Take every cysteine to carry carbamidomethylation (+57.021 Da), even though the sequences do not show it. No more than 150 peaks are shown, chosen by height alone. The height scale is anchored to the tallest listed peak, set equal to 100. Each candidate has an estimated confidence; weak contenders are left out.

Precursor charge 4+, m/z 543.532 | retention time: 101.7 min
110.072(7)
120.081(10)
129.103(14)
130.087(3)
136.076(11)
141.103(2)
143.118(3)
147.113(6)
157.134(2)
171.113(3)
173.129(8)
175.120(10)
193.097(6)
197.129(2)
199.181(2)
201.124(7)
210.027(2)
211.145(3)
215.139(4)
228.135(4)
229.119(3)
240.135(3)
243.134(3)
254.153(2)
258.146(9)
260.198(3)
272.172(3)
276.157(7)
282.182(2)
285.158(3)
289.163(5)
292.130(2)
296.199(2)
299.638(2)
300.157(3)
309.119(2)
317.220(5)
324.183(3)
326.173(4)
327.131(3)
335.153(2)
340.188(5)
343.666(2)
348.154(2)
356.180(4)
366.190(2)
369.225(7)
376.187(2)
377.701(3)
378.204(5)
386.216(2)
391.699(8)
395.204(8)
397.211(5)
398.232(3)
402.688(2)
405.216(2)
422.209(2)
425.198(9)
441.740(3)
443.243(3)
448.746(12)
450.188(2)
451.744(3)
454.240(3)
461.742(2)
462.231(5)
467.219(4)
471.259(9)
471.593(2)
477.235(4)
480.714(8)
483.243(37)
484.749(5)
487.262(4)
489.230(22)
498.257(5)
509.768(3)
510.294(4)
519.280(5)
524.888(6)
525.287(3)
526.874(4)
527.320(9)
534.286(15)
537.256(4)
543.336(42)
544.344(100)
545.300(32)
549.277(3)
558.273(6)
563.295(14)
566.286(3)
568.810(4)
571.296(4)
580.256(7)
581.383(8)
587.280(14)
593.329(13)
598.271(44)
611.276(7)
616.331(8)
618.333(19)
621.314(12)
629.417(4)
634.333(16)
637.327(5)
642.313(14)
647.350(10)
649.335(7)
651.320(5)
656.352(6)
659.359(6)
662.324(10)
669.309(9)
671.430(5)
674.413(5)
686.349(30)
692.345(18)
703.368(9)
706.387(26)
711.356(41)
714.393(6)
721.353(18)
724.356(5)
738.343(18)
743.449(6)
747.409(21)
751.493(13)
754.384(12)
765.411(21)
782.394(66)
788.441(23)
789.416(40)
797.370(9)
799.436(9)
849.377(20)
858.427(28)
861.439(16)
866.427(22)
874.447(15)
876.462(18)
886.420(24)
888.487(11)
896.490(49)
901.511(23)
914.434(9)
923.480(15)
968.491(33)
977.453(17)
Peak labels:
110.072	H immonium
136.076	Y immonium
175.120	y1
240.135	internal SVA-H2O
258.146	internal SVA
289.163	y3
299.638	y6++
300.157	internal ALD
335.153	b5-NH3++
343.666	b5++
356.180	y7++
391.699	y8++
405.216	internal YQI
425.198	b6++
480.714	b7-NH3++
483.243	y5
484.749	y10++
489.230	b7++
525.287	b13+++
537.256	b8-NH3++
558.273	b4
580.256	y6-H2O
598.271	y6
669.309	b5-NH3
686.349	b11-H2O++
711.356	y7
782.394	y8
968.491	y10
977.453	b7
Best hit: KYEHQYQILSVALDGHGGR - almost certain
Modifications: none
Chemical formula: C96H147N29O29
Species: Toxoplasma gondii
Observed mass: 2170.099 Da

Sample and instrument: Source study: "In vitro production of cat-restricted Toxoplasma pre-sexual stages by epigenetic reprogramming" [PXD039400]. Species listed for the study: Homo sapiens and Toxoplasma gondii RH. Recorded for this sample: strain: RH AP2XII-1 mAID / AP2XI-2 mAID; material: infected human foreskin fibroblast cells; genotype: AP2XII-1 and AP2XI-2 conditional double knockdown (auxin-inducible degron); treatment: indole-3-acetic acid (AP2 depletion); time: 48 h; medium: DMEM with 10% fetal bovine serum. Protease used: trypsin. The instrument was Q Exactive HF.